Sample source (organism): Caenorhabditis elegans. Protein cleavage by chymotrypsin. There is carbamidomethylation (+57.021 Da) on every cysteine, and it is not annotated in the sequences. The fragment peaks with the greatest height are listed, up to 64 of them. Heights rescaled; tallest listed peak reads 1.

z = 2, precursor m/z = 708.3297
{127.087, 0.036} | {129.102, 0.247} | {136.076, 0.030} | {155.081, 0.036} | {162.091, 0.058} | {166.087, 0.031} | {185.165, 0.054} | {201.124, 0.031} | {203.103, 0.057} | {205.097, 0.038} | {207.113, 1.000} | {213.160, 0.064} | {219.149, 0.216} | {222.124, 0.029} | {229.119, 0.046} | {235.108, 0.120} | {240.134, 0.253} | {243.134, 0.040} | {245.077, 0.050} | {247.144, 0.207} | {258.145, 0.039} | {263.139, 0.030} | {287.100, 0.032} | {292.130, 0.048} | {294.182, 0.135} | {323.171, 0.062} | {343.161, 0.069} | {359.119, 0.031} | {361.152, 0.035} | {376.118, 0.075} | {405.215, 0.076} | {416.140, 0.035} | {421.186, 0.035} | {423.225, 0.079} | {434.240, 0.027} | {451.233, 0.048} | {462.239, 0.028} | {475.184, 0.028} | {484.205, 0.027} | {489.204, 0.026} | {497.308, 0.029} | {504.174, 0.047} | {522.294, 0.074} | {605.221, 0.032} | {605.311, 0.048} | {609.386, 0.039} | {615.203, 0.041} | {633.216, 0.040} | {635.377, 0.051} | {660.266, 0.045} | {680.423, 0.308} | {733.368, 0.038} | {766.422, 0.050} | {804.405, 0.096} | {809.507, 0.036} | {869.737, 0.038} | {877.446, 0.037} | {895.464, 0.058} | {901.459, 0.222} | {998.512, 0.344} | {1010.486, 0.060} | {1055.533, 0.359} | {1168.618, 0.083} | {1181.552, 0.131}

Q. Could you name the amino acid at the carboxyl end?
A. Phenylalanine [F].

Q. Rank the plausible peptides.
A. SFGNDEMLVEKF
Probability: 99%
Runners-up: none found

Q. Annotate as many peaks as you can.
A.
207.113 → a2
294.182 → y2
1181.552 → y10
235.108 → b2
423.225 → y3
405.215 → y3-H2O
376.118 → int DEM
522.294 → y4
1010.486 → y8
895.464 → y7
635.377 → y5
766.422 → y6
292.130 → b3
504.174 → b5-NH3
633.216 → b6-NH3
877.446 → y7-H2O
416.140 → int GNDE
287.100 → int GND
166.087 → y1
359.119 → int NDE
489.204 → int DEML

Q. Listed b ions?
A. b2 and b3.

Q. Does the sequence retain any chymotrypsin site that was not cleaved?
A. Count: 2. Location: after F2 and L8.